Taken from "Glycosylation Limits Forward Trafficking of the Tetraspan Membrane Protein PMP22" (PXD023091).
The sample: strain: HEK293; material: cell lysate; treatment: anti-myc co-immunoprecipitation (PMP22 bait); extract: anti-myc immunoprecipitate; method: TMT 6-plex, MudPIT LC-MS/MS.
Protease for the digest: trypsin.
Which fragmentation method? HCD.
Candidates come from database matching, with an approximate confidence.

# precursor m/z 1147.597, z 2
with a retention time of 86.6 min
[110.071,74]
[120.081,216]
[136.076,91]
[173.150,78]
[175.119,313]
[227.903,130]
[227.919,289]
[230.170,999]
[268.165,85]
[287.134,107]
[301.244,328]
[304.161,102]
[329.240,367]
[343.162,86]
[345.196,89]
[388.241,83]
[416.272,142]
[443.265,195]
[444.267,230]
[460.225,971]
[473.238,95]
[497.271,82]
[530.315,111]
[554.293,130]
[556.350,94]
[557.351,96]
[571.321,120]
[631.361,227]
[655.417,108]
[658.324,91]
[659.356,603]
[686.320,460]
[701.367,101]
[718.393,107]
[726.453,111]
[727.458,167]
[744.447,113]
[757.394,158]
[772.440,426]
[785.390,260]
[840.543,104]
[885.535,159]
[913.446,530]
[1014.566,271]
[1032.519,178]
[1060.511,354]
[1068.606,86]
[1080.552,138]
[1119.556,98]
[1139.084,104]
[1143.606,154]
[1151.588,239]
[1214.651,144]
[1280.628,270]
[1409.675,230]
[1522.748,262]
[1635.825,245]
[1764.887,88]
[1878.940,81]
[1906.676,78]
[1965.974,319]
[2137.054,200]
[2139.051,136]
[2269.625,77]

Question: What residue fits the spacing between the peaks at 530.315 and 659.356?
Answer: Observed 129.041, residue mass 129.043, matched to glutamate (E).

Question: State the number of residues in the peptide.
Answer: Peptide length = 18 residues.

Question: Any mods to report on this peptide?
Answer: Yes, a TMT 6/10/11-plex tag on the N-terminus.

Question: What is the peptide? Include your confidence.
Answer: (tmt)-VSNELLEEAFSQFGPIER
Confidence: 0.99

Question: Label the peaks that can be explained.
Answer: 120.08 [imm. F], 175.12 [y1], 230.17 [tag ion], 268.17 [internal-GPI], 287.13 [y2-NH3], 301.24 [a1], 304.16 [y2], 329.24 [b1], 416.27 [b2], 497.27 [y4-NH3], 530.32 [b3], 554.29 [y5-NH3], 571.32 [y5], 631.36 [a4], 659.36 [b4], 701.37 [y6-NH3], 718.39 [y6], 744.45 [a5], 772.44 [b5], 885.54 [b6], 1014.57 [b7], 1080.55 [y9], 1139.08 [precursor-NH3++], 1143.61 [b8], 1151.59 [y10], 1214.65 [b9], 1280.63 [y11], 1409.68 [y12], 1522.75 [y13], 1635.83 [y14], 1764.89 [y15], 1878.94 [y16], 1965.97 [y17]

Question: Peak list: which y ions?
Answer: y1, y2, y5, y6, y9, y10, y11, y12, y13, y14, y15, y16 and y17.

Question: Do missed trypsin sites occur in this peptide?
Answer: No site was missed.

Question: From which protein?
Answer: Splicing factor, proline- and glutamine-rich (SFPQ, P23246), residues 382 to 399.